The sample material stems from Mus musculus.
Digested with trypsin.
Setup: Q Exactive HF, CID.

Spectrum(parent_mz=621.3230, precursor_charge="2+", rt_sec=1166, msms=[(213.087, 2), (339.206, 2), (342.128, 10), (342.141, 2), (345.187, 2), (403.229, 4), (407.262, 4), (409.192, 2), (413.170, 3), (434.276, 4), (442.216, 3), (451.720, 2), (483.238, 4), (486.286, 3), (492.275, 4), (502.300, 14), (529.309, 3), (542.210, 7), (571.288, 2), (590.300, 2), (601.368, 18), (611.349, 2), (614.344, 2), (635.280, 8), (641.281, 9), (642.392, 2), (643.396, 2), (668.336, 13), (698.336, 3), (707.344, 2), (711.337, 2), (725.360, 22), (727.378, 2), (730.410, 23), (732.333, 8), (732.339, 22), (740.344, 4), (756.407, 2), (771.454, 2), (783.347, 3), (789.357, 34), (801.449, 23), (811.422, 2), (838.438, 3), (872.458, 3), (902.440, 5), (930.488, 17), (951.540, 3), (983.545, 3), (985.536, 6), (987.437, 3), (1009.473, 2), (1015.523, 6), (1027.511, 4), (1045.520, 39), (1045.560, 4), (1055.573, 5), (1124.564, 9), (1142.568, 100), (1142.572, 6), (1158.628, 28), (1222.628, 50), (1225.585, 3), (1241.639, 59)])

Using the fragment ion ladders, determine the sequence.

Precursor m/z 621.3230, charge 2+, neutral mass 1240.631 Da.

From a start of water plus a proton (19.018), the y ions read from the C-terminal end:
y? 403.229: +384.211 = a gap (residues unknown)
y? 502.300: +99.071 = V
y? 601.368: +99.068 = V
y? 730.410: +129.042 = E
y? 801.449: +71.039 = A
y? 930.488: +129.039 = E
y? 1045.520: +115.032 = D
y? 1142.568: +97.048 = P
Step from the last y ion to MH+: 99.07 = V

b series from the N-terminal end, starting value H+ (1.007):
b? 641.281: +640.274 = a gap (residues unknown)
b? 740.344: +99.063 = V

These steps get as far as VPDEAEVV<384.211>, leaving the gaps open.

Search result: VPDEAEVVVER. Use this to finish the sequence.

The gap of 384.211 is VER, calculated 384.212.
The peptide's calculated mass is 1240.630 Da.

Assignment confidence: 99%
Matched peaks: 213.087 = int. PD, 342.128 = int. PDE, 403.229 = y3, 413.170 = int. PDEA, 502.300 = y4, 542.210 = int. PDEAE, 601.368 = y5, 641.281 = b6, 730.410 = y6, 740.344 = b7, 801.449 = y7, 930.488 = y8, 1027.511 = y9-H2O, 1045.520 = y9, 1124.564 = y10-H2O, 1142.568 = y10, 1241.639 = precursor